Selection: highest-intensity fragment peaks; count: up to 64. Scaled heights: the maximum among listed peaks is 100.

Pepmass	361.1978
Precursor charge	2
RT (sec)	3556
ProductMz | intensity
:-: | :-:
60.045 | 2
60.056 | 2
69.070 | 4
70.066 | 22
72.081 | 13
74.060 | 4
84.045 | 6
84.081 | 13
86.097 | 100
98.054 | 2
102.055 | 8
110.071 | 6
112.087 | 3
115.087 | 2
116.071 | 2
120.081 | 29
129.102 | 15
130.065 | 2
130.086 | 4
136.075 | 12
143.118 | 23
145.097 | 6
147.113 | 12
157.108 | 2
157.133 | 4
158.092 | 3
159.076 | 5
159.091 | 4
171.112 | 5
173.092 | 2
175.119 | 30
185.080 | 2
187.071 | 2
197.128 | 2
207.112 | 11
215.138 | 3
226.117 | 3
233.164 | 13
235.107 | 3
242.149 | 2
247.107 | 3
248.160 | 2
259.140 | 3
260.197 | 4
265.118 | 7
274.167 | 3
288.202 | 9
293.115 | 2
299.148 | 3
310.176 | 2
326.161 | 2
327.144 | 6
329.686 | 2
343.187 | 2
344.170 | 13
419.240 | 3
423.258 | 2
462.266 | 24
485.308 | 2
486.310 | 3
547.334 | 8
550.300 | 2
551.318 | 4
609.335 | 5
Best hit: SATSSLR
Confidence: 90%
Next best: none
Mods: none
Elemental formula: C28H52N10O12
Monoisotopic mass: 720.3766 Da
Precursor error: +6.1 ppm
Backbone bonds with an ion: 4 of 6
Neutral mass: 720.381 Da
Peak assignments: a1 at 60.045 | imm T at 74.060 | imm L/I at 86.097 | imm R-NH3 at 112.087 | y1-H2O at 157.108 | y1-NH3 at 158.092 | b2 at 159.076 | y1 at 175.119 | y2 at 288.202 | y4 at 462.266

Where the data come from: Organisms in this study: Homo sapiens and Mus musculus. Protease used: trypsin. Data were collected on Q Exactive.